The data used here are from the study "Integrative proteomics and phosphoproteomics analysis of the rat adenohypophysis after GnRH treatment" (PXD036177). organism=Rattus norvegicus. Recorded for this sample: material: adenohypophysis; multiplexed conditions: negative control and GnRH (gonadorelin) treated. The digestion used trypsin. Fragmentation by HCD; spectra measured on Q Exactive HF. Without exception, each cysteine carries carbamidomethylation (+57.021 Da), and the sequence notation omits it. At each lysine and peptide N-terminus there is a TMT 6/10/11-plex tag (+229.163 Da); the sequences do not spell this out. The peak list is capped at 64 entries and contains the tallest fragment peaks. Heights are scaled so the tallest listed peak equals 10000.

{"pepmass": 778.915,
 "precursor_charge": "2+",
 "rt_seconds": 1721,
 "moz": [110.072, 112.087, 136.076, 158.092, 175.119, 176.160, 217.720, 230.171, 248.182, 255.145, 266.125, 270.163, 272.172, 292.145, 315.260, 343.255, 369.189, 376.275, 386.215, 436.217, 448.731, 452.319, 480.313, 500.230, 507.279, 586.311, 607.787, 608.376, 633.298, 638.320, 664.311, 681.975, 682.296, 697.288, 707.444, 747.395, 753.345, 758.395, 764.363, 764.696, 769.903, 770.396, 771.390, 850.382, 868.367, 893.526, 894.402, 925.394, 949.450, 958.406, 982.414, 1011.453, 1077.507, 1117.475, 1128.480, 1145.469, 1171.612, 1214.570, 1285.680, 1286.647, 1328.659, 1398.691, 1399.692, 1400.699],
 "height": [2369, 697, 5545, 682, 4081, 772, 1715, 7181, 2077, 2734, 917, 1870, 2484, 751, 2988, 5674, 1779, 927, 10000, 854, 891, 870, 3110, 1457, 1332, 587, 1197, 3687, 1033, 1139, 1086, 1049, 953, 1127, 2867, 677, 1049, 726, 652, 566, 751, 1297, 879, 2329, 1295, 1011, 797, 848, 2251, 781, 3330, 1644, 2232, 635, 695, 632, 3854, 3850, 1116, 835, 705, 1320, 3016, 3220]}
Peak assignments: 175.119: y1 +R | 272.172: y2 +P | 386.215: y3 +N | 664.311: y5 +YD | 850.382: y6 +W | 949.450: y7 +V | 1077.507: y8 +Q | 1214.570: y9 +H | 607.787: y9++ | 343.255: b1 +L | 480.313: b2 +H | 608.376: b3 +Q | 707.444: b4 +V | 893.526: b5 +W | 1171.612: b7 +YD | 586.311: b7++ | 158.092: y1-NH3 | 255.145: y2-NH3 | 369.189: y3-NH3 | 315.260: a1 | 452.319: a2 | 769.903: prec-H2O++ | 770.396: prec-NH3++ | 266.125: internal HQ | 110.072: immonium H | 112.087: immonium R-NH3 | 136.076: immonium Y | 230.171: tag ion
Leading candidate: LHQVWYDNPR, very high
Modified residues: only the fixed ones | Elemental formula: C69[13C]4H106N19[15N]O18 | Monoisotopic mass: 1555.8099 Da | Intensity explained: 64% | Bonds covered: 8 of 9 | Protein match: Di-N-acetylchitobiase (Ctbs, Q01460) | Position in protein: 310-319 | Measured neutral mass: 1555.815 Da | Residues the ladder does not order: Y6-D7